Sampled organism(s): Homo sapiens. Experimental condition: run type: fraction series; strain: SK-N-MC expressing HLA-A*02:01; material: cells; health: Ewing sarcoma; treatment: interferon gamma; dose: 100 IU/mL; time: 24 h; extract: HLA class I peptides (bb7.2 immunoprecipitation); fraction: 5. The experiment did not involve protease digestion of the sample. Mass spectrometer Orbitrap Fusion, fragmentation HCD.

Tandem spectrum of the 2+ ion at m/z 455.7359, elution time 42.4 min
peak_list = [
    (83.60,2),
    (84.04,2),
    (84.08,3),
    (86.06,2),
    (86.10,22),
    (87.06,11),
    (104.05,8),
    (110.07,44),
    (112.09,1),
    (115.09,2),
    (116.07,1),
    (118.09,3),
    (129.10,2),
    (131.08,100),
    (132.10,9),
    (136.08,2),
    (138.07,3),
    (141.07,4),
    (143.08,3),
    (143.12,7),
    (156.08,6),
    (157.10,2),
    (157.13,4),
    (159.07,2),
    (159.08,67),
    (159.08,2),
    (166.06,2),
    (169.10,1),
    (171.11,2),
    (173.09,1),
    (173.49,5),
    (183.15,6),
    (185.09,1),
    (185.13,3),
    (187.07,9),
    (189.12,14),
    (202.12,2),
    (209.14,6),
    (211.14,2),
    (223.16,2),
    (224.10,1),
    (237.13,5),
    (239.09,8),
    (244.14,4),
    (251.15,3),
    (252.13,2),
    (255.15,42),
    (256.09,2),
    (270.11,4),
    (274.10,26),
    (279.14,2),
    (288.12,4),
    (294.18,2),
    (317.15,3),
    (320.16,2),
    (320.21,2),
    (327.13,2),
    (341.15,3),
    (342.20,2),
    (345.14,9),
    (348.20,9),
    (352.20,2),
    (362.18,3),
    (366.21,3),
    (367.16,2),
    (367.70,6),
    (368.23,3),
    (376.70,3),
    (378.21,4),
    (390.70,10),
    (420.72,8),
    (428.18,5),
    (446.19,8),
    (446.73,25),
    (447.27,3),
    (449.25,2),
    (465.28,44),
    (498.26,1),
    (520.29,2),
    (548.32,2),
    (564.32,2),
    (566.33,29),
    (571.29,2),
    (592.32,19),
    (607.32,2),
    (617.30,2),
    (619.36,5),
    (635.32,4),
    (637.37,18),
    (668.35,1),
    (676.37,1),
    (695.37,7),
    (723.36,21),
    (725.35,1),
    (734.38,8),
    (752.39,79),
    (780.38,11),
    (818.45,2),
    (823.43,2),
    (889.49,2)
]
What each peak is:
- 118.09: y1 +V
- 255.15: y2 +H
- 368.23: y3 +L
- 465.28: y4 +P
- 566.33: y5 +T
- 637.37: y6 +A
- 752.39: y7 +D
- 376.70: y7²⁺
- 823.43: y8 +A
- 159.08: b2 +SA
- 274.10: b3 +D
- 345.14: b4 +A
- 446.19: b5 +T
- 237.13: y2-H2O
- 447.27: y4-H2O
- 548.32: y5-H2O
- 619.36: y6-H2O
- 734.38: y7-H2O
- 367.70: y7-H2O²⁺
- 141.07: b2-H2O
- 256.09: b3-H2O
- 327.13: b4-H2O
- 428.18: b5-H2O
- 131.08: a2
- 317.15: a4
- 446.73: p-H2O²⁺
- 173.09: AT internal
- 183.15: PL-CO internal
- 187.07: AD internal
- 211.14: PL internal
- 223.16: LH-CO internal
- 251.15: LH internal
- 270.11: DAT-H2O internal
- 288.12: DAT internal
- 348.20: PLH internal
- 449.25: TPLH internal
- 86.10: immonium L/I
- 110.07: immonium H
Proposed peptides: {"SADATPLHV": 0.99}
Molecular formula: C39H63N11O14 | Error: +1.8 ppm | Source protein: Coiled-coil domain-containing protein R3HCC1L (R3HCC1L, Q7Z5L2)